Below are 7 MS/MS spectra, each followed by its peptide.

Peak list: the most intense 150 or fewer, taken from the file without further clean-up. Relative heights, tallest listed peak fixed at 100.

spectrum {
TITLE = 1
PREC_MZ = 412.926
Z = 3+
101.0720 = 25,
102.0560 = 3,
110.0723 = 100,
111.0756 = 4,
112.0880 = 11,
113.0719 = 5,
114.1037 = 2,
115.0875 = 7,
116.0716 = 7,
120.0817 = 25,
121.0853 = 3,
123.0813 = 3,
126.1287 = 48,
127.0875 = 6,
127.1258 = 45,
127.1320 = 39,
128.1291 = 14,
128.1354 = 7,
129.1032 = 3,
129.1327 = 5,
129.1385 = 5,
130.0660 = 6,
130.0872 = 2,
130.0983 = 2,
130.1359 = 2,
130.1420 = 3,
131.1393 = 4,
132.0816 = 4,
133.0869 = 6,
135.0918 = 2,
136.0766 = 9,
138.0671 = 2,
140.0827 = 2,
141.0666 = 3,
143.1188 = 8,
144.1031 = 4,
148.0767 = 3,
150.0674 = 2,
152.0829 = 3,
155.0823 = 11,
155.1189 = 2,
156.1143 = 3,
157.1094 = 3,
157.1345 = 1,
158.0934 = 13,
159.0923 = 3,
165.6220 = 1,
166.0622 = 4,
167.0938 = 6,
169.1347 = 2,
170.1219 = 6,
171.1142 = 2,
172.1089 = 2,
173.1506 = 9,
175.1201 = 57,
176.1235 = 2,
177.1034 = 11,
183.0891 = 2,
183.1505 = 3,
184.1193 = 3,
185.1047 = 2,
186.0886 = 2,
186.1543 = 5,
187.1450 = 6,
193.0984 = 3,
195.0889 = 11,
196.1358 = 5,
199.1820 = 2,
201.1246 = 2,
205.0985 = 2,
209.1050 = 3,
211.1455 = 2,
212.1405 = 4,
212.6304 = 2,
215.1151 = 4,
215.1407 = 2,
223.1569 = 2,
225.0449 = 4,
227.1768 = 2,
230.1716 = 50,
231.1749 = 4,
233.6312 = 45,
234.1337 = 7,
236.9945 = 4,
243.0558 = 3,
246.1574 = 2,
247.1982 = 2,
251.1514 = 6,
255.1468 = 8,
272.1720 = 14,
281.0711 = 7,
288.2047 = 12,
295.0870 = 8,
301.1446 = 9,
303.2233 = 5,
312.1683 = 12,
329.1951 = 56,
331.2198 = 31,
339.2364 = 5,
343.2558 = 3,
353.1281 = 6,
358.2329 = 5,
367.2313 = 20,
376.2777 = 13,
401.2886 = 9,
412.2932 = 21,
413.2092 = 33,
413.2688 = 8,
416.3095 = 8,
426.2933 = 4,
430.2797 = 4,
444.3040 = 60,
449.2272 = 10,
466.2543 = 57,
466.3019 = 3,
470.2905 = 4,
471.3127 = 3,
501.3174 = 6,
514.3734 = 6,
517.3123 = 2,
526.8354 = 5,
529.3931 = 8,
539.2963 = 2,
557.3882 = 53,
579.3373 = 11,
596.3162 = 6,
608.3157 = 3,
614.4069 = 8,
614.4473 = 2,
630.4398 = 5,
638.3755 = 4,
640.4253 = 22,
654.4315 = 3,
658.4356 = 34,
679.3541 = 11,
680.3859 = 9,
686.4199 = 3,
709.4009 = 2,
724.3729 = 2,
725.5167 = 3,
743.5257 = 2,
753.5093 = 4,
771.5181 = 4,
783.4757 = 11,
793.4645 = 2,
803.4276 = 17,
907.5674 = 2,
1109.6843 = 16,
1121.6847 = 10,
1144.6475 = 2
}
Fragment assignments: 175.1201 is y1 +R, 272.1720 is y2 +P, 329.1951 is y3 +G, 466.2543 is y4 +H, 233.6312 is y4++, 579.3373 is y5 +I, 680.3859 is y6 +T, 793.4645 is y7 +L, 331.2198 is b1 +[+229.1629]-T, 444.3040 is b2 +L, 557.3882 is b3 +L, 658.4356 is b4 +T, 771.5181 is b5 +I, 157.1094 is y1-H2O, 158.0934 is y1-NH3, 255.1468 is y2-NH3, 312.1683 is y3-NH3, 449.2272 is y4-NH3, 426.2933 is b2-H2O, 640.4253 is b4-H2O, 753.5093 is b5-H2O, 303.2233 is a1, 416.3095 is a2, 529.3931 is a3, 630.4398 is a4, 743.5257 is a5, 127.0875 is int GP-CO, 155.0823 is int GP, 167.0938 is int HG-CO, 187.1450 is int LT-CO, 195.0889 is int HG, 199.1820 is int LL-CO, 215.1407 is int LT, 223.1569 is int IH-CO, 227.1768 is int LL, 251.1514 is int IH, 110.0723 is imm H, 112.0880 is imm R-NH3, 230.1716 is intact tag, 126.1287 is tag reporter, 127.1258 is tag reporter, 127.1320 is tag reporter, 128.1291 is tag reporter, 128.1354 is tag reporter, 129.1327 is tag reporter, 129.1385 is tag reporter, 130.1359 is tag reporter, 130.1420 is tag reporter, 131.1393 is tag reporter, 111.0756 is imm H 13C, 176.1235 is y1 13C, 231.1749 is intact tag 13C, 234.1337 is y4++ 13C
Top hit: [+229.1629]-TLLTIHGPR, almost certain
Precursor neutral mass: 1235.756 Da

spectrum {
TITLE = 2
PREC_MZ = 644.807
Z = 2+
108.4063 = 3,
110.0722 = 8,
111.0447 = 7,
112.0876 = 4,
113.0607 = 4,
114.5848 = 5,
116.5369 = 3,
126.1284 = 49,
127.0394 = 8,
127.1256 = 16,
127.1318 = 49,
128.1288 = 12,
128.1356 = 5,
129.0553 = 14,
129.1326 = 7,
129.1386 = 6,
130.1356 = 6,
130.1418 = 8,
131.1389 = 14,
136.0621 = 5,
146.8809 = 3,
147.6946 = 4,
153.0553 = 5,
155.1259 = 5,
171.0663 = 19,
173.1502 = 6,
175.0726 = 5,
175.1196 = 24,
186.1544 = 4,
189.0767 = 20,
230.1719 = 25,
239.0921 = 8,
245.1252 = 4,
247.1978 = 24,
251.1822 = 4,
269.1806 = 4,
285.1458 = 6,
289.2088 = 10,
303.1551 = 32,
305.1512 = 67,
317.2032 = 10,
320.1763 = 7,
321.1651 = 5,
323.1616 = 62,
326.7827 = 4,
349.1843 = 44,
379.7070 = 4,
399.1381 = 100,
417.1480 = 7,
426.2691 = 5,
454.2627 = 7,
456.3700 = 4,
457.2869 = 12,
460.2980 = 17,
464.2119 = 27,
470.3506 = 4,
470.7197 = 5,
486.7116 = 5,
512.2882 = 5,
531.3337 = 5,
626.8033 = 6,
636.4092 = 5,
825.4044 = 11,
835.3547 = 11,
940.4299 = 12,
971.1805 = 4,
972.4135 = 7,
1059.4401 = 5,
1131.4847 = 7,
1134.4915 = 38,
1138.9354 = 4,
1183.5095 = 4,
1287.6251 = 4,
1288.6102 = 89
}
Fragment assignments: 175.1196 is y1 +R, 349.1843 is y3 +SS, 464.2119 is y4 +D, 835.3547 is y8, 972.4135 is y9 +H, 486.7116 is y9++, 317.2032 is b1 +[+229.1629]-S, 454.2627 is b2 +H, 825.4044 is b6, 940.4299 is b7 +D, 470.7197 is b7++, 245.1252 is y2-NH3, 289.2088 is a1, 426.2691 is a2, 1288.6102 is prec, 110.0722 is imm H, 112.0876 is imm R-NH3, 230.1719 is intact tag, 126.1284 is tag reporter, 127.1256 is tag reporter, 127.1318 is tag reporter, 128.1288 is tag reporter, 128.1356 is tag reporter, 129.1326 is tag reporter, 129.1386 is tag reporter, 130.1356 is tag reporter, 130.1418 is tag reporter, 131.1389 is tag reporter
Top hit: [+229.1629]-SHGQADDSSR, highly likely
Precursor neutral mass: 1287.599 Da

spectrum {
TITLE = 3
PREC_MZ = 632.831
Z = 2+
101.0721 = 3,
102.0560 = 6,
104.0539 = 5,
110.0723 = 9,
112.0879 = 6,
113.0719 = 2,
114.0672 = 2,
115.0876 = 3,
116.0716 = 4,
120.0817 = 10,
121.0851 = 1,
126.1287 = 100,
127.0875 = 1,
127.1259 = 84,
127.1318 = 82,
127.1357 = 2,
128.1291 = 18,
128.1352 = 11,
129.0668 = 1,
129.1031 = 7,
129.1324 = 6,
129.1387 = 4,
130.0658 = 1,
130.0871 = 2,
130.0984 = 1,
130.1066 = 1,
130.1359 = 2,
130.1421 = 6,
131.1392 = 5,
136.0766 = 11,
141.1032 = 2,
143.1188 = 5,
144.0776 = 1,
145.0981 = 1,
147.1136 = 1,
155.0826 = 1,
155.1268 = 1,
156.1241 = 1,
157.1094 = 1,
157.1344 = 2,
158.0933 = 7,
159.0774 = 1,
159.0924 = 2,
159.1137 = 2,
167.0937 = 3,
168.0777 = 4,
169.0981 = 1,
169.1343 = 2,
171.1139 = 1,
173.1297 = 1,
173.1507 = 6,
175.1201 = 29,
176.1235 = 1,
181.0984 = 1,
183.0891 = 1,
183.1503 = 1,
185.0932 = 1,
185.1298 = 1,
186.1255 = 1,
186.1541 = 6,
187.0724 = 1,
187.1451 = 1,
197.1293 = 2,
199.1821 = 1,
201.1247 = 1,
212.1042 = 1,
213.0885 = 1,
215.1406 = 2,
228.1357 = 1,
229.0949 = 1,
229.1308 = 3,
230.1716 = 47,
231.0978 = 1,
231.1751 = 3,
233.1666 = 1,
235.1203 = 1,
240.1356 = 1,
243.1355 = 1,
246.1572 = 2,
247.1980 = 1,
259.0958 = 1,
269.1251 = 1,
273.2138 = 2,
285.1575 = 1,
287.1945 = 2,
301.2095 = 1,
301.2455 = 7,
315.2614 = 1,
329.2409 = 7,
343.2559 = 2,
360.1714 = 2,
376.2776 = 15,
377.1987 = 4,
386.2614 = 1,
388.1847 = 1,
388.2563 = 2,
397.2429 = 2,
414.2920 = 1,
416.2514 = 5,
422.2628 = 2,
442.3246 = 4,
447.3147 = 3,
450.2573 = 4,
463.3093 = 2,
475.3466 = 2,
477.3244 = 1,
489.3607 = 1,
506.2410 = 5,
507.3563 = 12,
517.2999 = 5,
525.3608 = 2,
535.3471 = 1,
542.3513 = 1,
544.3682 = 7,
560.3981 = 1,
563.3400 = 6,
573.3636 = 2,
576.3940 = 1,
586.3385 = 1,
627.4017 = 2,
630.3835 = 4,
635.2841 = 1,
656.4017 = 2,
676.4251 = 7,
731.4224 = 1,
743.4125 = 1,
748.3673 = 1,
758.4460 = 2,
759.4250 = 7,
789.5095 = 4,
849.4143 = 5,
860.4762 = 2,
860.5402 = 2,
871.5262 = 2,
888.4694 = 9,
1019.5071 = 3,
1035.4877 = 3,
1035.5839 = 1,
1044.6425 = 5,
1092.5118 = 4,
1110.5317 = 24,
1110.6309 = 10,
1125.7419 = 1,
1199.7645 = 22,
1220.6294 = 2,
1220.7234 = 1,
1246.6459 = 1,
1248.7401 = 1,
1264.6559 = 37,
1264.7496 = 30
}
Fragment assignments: 175.1201 is y1 +R, 246.1572 is y2 +A, 377.1987 is y3 +M, 506.2410 is y4 +E, 635.2841 is y5 +E, 748.3673 is y6 +I, 849.4143 is y7 +T, 416.2514 is b1 +[+229.1629]-W, 517.2999 is b2 +T, 630.3835 is b3 +I, 759.4250 is b4 +E, 888.4694 is b5 +E, 1019.5071 is b6 +M, 157.1094 is y1-H2O, 158.0933 is y1-NH3, 229.1308 is y2-NH3, 360.1714 is y3-NH3, 388.2563 is a1, 860.4762 is a5, 1264.6559 is prec, 102.0560 is imm E, 104.0539 is imm M, 112.0879 is imm R-NH3, 159.0924 is imm W, 230.1716 is intact tag, 126.1287 is tag reporter, 127.1259 is tag reporter, 127.1318 is tag reporter, 127.1357 is tag reporter, 128.1291 is tag reporter, 128.1352 is tag reporter, 129.1324 is tag reporter, 129.1387 is tag reporter, 130.1359 is tag reporter, 130.1421 is tag reporter, 131.1392 is tag reporter, 176.1235 is y1 13C, 231.1751 is intact tag 13C
Top hit: [+229.1629]-WTIEEMAR, almost certain
Precursor neutral mass: 1263.647 Da

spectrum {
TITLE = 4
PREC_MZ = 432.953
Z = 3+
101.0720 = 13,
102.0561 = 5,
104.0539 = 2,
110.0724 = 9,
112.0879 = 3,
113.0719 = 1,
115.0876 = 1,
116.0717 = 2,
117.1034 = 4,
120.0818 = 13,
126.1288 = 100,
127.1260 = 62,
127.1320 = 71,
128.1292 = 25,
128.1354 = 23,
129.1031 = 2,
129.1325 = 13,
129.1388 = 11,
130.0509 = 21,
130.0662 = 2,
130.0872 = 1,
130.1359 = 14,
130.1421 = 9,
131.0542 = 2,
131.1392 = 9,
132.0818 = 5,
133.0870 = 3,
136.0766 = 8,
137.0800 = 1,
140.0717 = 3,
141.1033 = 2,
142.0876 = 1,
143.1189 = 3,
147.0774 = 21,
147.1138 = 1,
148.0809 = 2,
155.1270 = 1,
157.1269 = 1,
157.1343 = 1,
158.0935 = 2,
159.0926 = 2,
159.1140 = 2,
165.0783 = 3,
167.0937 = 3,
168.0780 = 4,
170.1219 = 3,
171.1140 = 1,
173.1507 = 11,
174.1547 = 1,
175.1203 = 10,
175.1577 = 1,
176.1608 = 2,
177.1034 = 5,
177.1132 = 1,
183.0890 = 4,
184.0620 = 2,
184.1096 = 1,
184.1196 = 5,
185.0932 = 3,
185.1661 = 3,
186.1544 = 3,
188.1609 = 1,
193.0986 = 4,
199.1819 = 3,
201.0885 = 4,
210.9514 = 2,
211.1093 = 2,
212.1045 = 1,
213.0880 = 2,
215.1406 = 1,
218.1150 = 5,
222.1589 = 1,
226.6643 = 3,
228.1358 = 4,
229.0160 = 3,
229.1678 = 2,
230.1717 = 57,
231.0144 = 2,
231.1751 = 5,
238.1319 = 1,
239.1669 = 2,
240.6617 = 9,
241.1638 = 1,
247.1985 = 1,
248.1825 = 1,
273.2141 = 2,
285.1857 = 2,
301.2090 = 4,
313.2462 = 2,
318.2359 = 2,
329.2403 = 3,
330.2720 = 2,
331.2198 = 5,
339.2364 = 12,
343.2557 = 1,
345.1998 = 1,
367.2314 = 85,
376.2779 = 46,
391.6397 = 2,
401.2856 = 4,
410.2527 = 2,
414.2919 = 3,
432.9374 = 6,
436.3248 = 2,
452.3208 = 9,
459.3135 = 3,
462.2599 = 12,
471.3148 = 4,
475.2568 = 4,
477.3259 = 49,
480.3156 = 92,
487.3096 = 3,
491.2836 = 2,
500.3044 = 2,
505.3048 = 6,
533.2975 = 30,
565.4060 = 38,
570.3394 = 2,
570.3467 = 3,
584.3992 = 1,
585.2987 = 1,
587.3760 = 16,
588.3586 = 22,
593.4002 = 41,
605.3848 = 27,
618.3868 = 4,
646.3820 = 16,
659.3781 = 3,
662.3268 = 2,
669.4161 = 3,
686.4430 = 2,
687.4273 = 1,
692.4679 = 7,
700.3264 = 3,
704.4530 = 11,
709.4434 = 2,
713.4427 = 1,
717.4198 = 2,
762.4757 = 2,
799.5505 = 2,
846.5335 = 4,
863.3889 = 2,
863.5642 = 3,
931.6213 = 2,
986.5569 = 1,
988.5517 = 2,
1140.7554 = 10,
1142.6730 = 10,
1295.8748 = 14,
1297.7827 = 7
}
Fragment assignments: 376.2779 is y1 +K[+229.1629], 477.3259 is y2 +T, 239.1669 is y2++, 605.3848 is y3 +Q, 704.4530 is y4 +V, 367.2314 is b1 +[+229.1629]-H, 184.1196 is b1++, 480.3156 is b2 +L, 240.6617 is b2++, 593.4002 is b3 +I, 692.4679 is b4 +V, 459.3135 is y2-H2O, 587.3760 is y3-H2O, 588.3586 is y3-NH3, 686.4430 is y4-H2O, 687.4273 is y4-NH3, 339.2364 is a1, 452.3208 is a2, 565.4060 is a3, 228.1358 is int VQ, 101.0720 is imm Q, 110.0724 is imm H, 230.1717 is intact tag, 126.1288 is tag reporter, 127.1260 is tag reporter, 127.1320 is tag reporter, 128.1292 is tag reporter, 128.1354 is tag reporter, 129.1325 is tag reporter, 129.1388 is tag reporter, 130.1359 is tag reporter, 130.1421 is tag reporter, 131.1392 is tag reporter, 231.1751 is intact tag 13C, 241.1638 is b2++ 13C
Top hit: [+229.1629]-HLIVQTK[+229.1629], almost certain
Precursor neutral mass: 1295.837 Da

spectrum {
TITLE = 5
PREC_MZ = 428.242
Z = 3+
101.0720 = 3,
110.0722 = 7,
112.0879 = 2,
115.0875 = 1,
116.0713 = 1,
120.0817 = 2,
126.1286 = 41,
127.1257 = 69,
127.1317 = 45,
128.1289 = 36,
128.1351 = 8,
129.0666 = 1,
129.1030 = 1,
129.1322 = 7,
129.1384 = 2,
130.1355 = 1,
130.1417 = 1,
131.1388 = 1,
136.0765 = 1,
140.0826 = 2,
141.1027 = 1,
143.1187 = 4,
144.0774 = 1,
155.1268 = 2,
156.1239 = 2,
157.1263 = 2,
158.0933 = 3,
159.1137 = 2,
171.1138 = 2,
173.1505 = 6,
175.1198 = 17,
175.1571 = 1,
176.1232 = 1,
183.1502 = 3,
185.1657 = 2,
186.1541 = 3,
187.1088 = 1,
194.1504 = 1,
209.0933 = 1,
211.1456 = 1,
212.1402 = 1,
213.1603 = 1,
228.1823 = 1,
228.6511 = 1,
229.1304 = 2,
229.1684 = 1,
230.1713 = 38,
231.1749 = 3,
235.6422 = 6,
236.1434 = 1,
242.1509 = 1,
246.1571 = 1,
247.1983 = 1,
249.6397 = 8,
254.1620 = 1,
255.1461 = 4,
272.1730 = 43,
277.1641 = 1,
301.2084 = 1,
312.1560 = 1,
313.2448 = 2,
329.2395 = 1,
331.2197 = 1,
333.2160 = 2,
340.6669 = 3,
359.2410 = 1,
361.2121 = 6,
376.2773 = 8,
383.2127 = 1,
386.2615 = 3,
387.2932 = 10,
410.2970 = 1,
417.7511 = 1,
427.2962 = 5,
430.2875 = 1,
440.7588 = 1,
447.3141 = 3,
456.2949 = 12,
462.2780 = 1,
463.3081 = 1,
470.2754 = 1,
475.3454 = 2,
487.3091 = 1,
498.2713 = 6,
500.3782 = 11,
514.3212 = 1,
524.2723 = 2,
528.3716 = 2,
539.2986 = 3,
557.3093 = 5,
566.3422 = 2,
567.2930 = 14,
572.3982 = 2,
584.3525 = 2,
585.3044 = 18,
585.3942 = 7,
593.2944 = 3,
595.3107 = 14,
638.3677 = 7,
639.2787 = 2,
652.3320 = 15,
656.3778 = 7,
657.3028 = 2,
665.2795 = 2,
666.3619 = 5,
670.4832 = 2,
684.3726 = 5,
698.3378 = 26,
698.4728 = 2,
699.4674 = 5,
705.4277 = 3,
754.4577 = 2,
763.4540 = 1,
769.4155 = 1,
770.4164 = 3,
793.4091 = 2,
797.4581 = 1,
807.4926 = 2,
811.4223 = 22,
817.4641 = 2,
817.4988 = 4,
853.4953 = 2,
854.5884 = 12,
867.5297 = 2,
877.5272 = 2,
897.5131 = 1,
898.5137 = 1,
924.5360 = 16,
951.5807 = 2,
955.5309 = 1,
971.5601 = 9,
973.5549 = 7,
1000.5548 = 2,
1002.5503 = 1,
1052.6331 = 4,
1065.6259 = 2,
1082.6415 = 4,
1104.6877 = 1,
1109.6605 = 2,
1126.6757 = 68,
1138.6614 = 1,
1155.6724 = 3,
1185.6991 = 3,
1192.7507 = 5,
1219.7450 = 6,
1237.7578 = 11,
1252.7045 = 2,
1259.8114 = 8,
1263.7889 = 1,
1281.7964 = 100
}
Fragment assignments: 175.1198 is y1 +R, 272.1730 is y2 +P, 361.2121 is b1 +[+229.1629]-M, 498.2713 is b2 +H, 249.6397 is b2++, 585.3044 is b3 +S, 684.3726 is b4 +V, 797.4581 is b5 +L, 158.0933 is y1-NH3, 254.1620 is y2-H2O, 255.1461 is y2-NH3, 567.2930 is b3-H2O, 666.3619 is b4-H2O, 333.2160 is a1, 470.2754 is a2, 557.3093 is a3, 656.3778 is a4, 312.1560 is int VDP, 110.0722 is imm H, 112.0879 is imm R-NH3, 230.1713 is intact tag, 126.1286 is tag reporter, 127.1257 is tag reporter, 127.1317 is tag reporter, 128.1289 is tag reporter, 128.1351 is tag reporter, 129.1322 is tag reporter, 129.1384 is tag reporter, 130.1355 is tag reporter, 130.1417 is tag reporter, 131.1388 is tag reporter, 176.1232 is y1 13C, 231.1749 is intact tag 13C
Top hit: [+229.1629]-MHSVLVDPR, highly likely
Precursor neutral mass: 1281.704 Da

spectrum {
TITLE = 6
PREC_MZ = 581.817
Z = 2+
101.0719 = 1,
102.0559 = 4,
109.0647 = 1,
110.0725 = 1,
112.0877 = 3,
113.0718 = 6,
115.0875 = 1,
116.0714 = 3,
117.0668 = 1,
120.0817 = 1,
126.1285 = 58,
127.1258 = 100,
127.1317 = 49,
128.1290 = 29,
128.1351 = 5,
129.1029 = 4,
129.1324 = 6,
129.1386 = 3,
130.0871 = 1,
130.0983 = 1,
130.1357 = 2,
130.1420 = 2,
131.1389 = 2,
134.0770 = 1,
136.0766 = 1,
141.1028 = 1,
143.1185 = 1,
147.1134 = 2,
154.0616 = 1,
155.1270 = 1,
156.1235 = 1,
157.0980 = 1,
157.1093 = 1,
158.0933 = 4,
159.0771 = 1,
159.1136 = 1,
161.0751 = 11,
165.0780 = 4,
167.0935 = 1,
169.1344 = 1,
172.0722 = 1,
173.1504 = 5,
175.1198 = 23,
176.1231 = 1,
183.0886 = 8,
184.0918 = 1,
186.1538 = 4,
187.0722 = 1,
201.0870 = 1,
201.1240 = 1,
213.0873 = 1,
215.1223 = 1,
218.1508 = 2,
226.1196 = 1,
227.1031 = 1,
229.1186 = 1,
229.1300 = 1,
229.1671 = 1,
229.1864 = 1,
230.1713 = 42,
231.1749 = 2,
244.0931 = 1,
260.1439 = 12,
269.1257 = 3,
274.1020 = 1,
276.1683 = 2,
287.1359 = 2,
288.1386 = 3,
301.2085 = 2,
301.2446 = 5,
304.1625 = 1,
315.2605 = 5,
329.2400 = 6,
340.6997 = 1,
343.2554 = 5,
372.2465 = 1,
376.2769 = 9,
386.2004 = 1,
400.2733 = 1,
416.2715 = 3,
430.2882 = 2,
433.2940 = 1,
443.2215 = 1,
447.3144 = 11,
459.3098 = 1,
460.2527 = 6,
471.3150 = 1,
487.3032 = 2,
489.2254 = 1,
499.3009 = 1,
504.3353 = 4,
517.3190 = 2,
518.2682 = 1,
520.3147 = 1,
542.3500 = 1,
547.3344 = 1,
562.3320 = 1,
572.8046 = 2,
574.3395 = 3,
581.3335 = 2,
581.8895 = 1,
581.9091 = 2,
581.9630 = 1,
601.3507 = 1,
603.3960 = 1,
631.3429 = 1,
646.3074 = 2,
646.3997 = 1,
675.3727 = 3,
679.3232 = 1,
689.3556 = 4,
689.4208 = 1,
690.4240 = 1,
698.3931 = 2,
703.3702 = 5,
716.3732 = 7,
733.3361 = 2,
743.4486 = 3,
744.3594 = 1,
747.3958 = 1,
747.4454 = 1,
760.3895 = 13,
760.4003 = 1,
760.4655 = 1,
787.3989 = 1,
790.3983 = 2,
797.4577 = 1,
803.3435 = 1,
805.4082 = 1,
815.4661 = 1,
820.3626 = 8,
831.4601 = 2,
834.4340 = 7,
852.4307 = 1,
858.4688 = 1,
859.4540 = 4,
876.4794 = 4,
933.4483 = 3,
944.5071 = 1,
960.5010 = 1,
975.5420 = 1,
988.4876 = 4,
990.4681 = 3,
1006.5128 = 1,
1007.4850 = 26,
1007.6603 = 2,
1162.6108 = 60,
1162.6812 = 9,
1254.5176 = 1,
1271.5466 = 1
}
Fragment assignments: 175.1198 is y1 +R, 304.1625 is y2 +E, 460.2527 is y4 +GV, 646.3074 is y6 +GE, 733.3361 is y7 +S, 343.2554 is b1 +[+229.1629]-I, 430.2882 is b2 +S, 517.3190 is b3 +S, 574.3395 is b4 +G, 703.3702 is b5 +E, 760.3895 is b6 +G, 157.1093 is y1-H2O, 158.0933 is y1-NH3, 287.1359 is y2-NH3, 386.2004 is y3-NH3, 443.2215 is y4-NH3, 803.3435 is y8-NH3, 499.3009 is b3-H2O, 315.2605 is a1, 572.8046 is prec-H2O++, 102.0559 is imm E, 112.0877 is imm R-NH3, 230.1713 is intact tag, 126.1285 is tag reporter, 127.1258 is tag reporter, 127.1317 is tag reporter, 128.1290 is tag reporter, 128.1351 is tag reporter, 129.1324 is tag reporter, 129.1386 is tag reporter, 130.1357 is tag reporter, 130.1420 is tag reporter, 131.1389 is tag reporter, 176.1231 is y1 13C, 231.1749 is intact tag 13C
Top hit: [+229.1629]-ISSGEGVER, almost certain
Precursor neutral mass: 1161.619 Da

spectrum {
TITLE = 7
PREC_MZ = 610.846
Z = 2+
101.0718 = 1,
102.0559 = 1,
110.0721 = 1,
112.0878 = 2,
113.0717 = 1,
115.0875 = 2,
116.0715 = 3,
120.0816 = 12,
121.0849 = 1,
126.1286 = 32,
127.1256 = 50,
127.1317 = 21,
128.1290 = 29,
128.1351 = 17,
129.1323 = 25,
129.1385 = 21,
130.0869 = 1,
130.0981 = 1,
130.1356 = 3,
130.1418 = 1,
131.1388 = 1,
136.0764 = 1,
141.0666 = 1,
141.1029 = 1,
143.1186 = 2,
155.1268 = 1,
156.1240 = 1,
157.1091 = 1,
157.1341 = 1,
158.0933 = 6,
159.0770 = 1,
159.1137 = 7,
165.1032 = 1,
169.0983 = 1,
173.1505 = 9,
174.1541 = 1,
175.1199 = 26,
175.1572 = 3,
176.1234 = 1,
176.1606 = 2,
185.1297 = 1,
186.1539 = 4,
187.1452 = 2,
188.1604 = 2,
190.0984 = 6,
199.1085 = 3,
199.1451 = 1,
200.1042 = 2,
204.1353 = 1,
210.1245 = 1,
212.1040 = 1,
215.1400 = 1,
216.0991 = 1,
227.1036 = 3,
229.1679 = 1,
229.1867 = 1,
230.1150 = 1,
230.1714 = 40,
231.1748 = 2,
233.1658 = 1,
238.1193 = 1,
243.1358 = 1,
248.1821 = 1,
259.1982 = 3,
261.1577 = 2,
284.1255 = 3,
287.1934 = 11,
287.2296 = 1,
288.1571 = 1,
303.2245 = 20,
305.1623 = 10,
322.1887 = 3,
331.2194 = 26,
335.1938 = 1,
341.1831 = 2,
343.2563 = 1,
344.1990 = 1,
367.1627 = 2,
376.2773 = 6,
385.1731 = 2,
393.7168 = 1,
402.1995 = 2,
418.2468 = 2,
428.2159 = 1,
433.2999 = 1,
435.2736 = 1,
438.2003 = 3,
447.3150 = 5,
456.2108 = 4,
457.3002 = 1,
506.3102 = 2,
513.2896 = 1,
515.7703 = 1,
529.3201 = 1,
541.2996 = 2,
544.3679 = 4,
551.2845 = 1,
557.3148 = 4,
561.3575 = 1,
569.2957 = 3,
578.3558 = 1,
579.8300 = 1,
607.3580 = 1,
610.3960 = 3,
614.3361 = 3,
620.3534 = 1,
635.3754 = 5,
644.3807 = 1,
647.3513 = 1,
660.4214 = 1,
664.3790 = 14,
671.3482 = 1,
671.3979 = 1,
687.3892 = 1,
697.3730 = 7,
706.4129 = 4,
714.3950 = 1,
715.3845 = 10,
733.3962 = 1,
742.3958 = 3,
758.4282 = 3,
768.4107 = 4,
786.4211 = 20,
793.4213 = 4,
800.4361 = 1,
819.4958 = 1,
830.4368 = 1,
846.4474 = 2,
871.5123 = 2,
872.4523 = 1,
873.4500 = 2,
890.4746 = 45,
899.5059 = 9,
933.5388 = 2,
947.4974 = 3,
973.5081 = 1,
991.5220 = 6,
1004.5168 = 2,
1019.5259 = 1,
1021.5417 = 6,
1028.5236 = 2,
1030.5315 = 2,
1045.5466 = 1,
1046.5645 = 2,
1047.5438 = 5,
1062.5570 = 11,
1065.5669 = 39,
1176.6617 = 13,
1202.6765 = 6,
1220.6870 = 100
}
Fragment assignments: 175.1199 is y1 +R, 322.1887 is y2 +F, 435.2736 is y3 +I, 506.3102 is y4 +A, 607.3580 is y5 +T, 664.3790 is y6 +G, 793.4213 is y7 +E, 890.4746 is y8 +P, 331.2194 is b1 +[+229.1629]-T, 557.3148 is b3 +PE, 614.3361 is b4 +G, 715.3845 is b5 +T, 786.4211 is b6 +A, 899.5059 is b7 +I, 157.1091 is y1-H2O, 158.0933 is y1-NH3, 305.1623 is y2-NH3, 418.2468 is y3-NH3, 647.3513 is y6-NH3, 873.4500 is y8-NH3, 697.3730 is b5-H2O, 768.4107 is b6-H2O, 303.2245 is a1, 529.3201 is a3, 687.3892 is a5, 758.4282 is a6, 871.5123 is a7, 1220.6870 is prec, 212.1040 is int GTA-H2O, 230.1150 is int GTA, 284.1255 is int PEG, 385.1731 is int PEGT, 456.2108 is int PEGTA, 569.2957 is int PEGTAI, 102.0559 is imm E, 112.0878 is imm R-NH3, 120.0816 is imm F, 230.1714 is intact tag, 126.1286 is tag reporter, 127.1256 is tag reporter, 127.1317 is tag reporter, 128.1290 is tag reporter, 128.1351 is tag reporter, 129.1323 is tag reporter, 129.1385 is tag reporter, 130.1356 is tag reporter, 130.1418 is tag reporter, 131.1388 is tag reporter, 121.0849 is imm F 13C, 176.1234 is y1 13C, 231.1748 is intact tag 13C
Top hit: [+229.1629]-TPEGTAIFR, almost certain
Precursor neutral mass: 1219.677 Da

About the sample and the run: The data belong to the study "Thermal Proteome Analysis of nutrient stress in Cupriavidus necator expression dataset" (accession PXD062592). Species of origin: Cupriavidus necator H16. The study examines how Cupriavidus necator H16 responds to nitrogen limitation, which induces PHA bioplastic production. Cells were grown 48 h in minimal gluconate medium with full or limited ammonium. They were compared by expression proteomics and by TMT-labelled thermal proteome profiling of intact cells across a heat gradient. Digestion of the proteins employed trypsin. Acquisition instrument: Q Exactive. These are deconvoluted peaks, so an ion of higher charge, the precursor included, can appear at its 1+ m/z.